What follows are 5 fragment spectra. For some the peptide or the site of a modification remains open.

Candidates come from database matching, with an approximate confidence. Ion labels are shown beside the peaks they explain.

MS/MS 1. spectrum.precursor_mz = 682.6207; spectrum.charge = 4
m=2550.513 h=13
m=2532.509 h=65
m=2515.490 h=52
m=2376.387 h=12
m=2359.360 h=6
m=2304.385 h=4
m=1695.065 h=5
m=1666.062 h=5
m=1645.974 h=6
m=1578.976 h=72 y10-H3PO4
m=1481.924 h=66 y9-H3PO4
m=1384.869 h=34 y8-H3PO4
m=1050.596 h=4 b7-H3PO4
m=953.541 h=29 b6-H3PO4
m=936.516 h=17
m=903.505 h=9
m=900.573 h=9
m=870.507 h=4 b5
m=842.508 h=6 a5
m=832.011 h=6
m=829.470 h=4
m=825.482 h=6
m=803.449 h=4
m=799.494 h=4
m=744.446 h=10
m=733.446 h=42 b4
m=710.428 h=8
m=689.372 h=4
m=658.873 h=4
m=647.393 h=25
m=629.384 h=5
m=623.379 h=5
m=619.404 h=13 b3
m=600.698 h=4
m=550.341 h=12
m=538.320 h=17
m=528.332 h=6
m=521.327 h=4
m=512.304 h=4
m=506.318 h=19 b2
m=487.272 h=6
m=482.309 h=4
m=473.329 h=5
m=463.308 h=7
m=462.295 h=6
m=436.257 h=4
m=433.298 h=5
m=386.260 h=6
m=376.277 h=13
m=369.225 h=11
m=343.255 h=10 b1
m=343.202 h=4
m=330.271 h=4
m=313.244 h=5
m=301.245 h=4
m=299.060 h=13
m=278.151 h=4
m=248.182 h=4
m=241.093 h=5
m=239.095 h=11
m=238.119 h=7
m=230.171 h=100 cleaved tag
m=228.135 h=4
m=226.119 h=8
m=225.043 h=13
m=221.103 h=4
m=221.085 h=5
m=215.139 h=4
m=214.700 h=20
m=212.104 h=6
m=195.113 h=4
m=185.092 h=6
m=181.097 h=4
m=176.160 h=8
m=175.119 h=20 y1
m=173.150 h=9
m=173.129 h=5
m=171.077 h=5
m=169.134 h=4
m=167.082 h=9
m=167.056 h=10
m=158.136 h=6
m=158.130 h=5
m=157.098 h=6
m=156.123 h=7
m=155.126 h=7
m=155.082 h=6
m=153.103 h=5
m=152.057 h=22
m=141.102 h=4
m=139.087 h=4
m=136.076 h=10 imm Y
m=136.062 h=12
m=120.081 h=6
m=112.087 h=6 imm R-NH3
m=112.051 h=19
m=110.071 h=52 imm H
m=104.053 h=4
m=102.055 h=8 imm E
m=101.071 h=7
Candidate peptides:
#1 (+229.16)-LYINHT(+79.97)PPPLS(+79.97)K(+229.16)SK(+229.16)ER: uncertain, 50%
#2 (+229.16)-LYINHT(+79.97)PPPLSK(+229.16)S(+79.97)K(+229.16)ER: uncertain, 50%
The peaks do not settle the modification site.
Neutral mass: 2726.454 Da

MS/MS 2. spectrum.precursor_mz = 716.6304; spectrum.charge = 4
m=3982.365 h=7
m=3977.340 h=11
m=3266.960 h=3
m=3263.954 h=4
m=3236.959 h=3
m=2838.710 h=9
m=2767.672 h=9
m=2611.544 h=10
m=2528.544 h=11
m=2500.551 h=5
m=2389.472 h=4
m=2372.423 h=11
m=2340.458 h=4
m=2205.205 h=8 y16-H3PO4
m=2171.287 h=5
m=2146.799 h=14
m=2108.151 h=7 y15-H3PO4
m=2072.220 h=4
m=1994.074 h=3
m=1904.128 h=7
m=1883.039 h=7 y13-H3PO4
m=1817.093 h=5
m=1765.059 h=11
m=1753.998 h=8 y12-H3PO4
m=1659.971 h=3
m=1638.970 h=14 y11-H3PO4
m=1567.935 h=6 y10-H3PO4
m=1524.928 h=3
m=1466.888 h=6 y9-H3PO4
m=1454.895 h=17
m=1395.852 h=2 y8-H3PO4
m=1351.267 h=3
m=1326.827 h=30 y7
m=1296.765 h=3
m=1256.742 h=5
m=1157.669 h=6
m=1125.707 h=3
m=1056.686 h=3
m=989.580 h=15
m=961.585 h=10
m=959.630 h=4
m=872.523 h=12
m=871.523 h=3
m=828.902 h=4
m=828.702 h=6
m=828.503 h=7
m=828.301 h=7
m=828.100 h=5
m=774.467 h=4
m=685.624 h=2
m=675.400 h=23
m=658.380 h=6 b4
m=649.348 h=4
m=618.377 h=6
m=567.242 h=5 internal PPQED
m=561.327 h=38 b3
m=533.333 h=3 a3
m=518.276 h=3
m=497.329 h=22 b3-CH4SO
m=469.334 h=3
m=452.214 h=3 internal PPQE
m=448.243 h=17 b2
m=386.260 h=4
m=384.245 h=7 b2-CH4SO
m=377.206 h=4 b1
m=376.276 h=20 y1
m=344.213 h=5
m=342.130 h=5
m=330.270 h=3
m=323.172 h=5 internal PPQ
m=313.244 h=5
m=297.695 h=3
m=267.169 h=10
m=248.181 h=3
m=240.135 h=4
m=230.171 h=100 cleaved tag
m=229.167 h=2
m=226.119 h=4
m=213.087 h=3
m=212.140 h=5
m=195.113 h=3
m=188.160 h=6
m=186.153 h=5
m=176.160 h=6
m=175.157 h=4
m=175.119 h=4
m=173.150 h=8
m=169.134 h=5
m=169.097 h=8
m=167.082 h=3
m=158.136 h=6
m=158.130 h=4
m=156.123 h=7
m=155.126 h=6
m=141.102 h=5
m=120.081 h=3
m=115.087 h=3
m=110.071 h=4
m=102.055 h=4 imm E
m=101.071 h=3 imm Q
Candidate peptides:
#1 (+229.16)-M(+15.99)ALPPQEDATAS(+79.97)PPRQK(+229.16)DK(+229.16): probable, 95%
Precursor error: +0.2 ppm
Bond coverage: 6 of 18
Neutral mass: 2862.492 Da
Stretches of unproven order: P5-S12, P13-D18

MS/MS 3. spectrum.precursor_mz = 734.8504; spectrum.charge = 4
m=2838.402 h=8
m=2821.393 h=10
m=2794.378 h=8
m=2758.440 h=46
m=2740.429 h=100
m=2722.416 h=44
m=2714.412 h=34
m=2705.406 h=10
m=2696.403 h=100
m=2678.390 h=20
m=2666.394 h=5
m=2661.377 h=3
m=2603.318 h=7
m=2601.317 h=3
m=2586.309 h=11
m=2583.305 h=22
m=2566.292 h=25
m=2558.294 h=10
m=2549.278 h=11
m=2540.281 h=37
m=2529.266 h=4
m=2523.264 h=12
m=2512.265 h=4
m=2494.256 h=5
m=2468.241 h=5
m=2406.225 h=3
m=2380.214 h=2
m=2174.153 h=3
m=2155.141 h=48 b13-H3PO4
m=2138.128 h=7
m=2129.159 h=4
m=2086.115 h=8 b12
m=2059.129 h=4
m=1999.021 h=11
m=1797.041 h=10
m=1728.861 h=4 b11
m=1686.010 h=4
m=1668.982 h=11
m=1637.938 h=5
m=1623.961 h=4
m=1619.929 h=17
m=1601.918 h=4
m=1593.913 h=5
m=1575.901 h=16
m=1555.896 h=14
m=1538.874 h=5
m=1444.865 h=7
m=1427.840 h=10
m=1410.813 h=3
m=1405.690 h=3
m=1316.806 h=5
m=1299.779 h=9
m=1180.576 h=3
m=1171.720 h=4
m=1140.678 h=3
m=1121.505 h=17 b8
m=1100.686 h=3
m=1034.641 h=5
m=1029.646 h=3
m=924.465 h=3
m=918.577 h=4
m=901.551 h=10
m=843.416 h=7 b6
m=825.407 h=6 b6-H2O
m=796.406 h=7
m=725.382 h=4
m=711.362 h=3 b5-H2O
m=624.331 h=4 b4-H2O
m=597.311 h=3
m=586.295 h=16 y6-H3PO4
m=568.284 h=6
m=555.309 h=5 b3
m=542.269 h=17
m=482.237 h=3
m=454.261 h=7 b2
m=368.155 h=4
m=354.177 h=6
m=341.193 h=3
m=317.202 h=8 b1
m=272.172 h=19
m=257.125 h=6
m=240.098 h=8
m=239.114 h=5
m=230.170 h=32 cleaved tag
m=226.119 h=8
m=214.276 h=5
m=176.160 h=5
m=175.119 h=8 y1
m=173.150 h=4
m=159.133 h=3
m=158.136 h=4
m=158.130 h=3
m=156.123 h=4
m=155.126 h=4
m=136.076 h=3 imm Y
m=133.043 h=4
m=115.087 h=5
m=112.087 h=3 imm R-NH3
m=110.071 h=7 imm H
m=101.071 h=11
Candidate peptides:
#1 (+229.16)-SHTSSNYDSYK(+229.16)K(+229.16)S(+79.97)PGSTS(+79.97)R: outside chance, 25%
#2 (+229.16)-SHTSSNYDSYK(+229.16)K(+229.16)S(+79.97)PGS(+79.97)TSR: outside chance, 25%
#3 (+229.16)-SHTSSNYDSYK(+229.16)K(+229.16)S(+79.97)PGST(+79.97)SR: outside chance, 10%
The peaks do not settle the modification site.
Neutral mass: 2935.372 Da

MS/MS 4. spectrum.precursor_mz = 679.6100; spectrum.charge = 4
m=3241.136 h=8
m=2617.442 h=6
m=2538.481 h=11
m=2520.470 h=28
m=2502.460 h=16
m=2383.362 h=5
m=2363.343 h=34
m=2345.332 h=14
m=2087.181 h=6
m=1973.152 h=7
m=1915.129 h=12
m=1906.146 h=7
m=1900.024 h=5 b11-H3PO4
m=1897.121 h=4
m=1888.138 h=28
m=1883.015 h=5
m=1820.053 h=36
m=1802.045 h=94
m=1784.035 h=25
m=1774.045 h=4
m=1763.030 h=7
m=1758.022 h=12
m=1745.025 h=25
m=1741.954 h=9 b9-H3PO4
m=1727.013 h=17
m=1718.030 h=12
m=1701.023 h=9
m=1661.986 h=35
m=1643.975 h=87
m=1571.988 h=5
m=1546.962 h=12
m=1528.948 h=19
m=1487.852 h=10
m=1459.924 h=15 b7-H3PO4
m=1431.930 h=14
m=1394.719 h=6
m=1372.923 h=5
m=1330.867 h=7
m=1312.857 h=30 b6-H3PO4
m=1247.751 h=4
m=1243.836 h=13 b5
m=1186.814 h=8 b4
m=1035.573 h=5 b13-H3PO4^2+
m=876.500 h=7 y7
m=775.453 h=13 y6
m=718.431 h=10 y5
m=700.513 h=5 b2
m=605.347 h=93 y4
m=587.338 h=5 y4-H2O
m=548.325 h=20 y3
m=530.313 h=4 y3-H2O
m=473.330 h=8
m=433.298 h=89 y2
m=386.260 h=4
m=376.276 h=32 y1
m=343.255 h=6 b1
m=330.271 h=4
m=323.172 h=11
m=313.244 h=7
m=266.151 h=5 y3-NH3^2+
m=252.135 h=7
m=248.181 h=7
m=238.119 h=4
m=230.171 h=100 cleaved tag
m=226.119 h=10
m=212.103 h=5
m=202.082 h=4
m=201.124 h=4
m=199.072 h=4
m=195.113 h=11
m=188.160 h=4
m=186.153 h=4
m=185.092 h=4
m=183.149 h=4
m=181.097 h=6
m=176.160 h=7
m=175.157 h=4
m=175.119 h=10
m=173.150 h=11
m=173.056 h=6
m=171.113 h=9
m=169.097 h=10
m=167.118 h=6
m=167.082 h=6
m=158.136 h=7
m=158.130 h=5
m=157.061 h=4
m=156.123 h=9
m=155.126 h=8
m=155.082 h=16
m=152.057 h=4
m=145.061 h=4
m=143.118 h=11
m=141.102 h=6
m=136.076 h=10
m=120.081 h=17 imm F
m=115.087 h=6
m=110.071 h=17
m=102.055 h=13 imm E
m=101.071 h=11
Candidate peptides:
#1 (+229.16)-IK(+229.16)EK(+229.16)GS(+79.97)FS(+79.97)DTGLGDGK(+229.16): uncertain, 60%
#2 (+229.16)-IK(+229.16)EK(+229.16)GSFS(+79.97)DT(+79.97)GLGDGK(+229.16): outside chance, 35%
The peaks do not settle the modification site.
Neutral mass: 2714.411 Da

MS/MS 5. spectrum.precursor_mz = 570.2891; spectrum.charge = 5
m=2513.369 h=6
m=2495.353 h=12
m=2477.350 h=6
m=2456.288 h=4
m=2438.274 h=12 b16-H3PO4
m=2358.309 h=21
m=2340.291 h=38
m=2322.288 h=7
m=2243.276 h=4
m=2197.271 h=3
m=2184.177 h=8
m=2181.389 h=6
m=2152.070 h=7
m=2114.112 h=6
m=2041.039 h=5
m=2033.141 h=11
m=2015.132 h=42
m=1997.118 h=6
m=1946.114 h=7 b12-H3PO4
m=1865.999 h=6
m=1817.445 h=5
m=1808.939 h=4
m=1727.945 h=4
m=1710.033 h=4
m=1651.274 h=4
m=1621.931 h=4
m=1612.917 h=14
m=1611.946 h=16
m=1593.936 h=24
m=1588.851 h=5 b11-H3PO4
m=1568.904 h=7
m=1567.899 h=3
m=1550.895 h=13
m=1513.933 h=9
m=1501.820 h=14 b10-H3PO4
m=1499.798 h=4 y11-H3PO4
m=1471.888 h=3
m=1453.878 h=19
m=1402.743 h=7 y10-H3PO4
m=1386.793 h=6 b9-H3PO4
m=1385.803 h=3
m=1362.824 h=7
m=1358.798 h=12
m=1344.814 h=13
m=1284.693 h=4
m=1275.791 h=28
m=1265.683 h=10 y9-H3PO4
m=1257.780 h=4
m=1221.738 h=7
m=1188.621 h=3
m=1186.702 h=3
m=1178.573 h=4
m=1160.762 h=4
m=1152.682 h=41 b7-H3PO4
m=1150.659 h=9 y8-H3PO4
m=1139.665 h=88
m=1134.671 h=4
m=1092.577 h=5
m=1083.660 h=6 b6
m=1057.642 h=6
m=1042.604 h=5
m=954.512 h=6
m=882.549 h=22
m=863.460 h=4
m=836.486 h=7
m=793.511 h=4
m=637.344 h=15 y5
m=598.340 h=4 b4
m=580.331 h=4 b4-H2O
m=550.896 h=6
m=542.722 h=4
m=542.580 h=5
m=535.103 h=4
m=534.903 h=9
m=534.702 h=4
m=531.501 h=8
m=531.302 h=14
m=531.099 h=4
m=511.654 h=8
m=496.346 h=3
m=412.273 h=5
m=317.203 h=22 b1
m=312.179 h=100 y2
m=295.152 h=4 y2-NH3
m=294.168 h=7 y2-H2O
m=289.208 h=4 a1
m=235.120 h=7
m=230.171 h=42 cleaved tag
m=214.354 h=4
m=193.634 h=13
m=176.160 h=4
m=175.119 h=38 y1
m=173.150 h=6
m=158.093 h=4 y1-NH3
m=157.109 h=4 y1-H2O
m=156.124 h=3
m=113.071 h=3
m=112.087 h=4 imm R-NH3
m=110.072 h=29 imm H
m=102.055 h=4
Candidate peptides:
#1 (+229.16)-SPPSQK(+229.16)S(+79.97)PHDSK(+229.16)S(+79.97)PLDHR: probable, 85%
#2 (+229.16)-SPPSQK(+229.16)S(+79.97)PHDS(+79.97)K(+229.16)SPLDHR: outside chance, 15%
The peaks do not settle the modification site.
Precursor error: +0.2 ppm
Bond coverage: 6 of 17
Neutral mass: 2846.409 Da
Stretches of unproven order: P2-S4, Q5-K6, S7-S13, P14-D16

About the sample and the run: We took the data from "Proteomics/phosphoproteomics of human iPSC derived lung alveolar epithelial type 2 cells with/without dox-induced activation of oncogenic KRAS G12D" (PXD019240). The analysed material came from Homo sapiens. Peptides were generated by digestion with trypsin. MS used: Q Exactive HF-X. The software merged each recognised isotope cluster into one peak at charge 1.